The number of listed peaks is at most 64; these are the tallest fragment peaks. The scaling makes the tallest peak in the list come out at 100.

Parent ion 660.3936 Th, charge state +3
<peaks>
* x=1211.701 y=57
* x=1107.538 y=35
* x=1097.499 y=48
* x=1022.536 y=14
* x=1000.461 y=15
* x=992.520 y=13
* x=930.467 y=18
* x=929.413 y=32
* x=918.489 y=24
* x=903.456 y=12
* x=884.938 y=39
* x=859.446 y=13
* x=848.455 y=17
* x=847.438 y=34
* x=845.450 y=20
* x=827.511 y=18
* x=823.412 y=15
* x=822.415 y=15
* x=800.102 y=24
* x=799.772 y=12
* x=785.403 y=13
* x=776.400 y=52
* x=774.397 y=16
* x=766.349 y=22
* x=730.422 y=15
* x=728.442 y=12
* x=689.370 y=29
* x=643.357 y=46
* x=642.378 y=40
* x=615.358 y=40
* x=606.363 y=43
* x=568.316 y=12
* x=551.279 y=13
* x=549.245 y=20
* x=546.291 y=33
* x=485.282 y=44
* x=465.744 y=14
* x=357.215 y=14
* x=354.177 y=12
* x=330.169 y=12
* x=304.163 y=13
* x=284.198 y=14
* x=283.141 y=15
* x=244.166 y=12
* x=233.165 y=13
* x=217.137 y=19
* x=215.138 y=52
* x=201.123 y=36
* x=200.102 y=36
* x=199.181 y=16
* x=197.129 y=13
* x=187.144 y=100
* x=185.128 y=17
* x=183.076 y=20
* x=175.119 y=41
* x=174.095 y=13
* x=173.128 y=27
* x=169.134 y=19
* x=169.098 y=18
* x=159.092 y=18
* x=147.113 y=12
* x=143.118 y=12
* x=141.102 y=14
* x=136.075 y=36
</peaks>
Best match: AQTALAVIPSSIVLPSQKR (good, 90%)
Modifications: none
Chemical formula: C88H155N25O26
Calculated monoisotopic mass: 1978.1575 Da
Error: +0.7 ppm
Matched intensity: 19%
Backbone bonds with an ion: 6 of 18
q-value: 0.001
Protein match: RING finger protein 37 (UBOX5, O94941)
Taxon: Homo sapiens
Fragment assignments: 1211.701 = y11; 606.363 = y11 2+; 175.119 = y1; 615.358 = y5; 200.102 = b2; 183.076 = b2-NH3; 827.511 = y7; 283.141 = b3-H2O; 728.442 = y6; 354.177 = b4-H2O

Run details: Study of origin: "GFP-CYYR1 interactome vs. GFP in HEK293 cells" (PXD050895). Source species: Homo sapiens. Sample details: strain: HEK293; material: cell lysate; extract: GFP-Trap affinity pull-down. The proteins were cleaved with trypsin. The peptide ions were fragmented by HCD; the mass spectrometer was Q Exactive HF-X.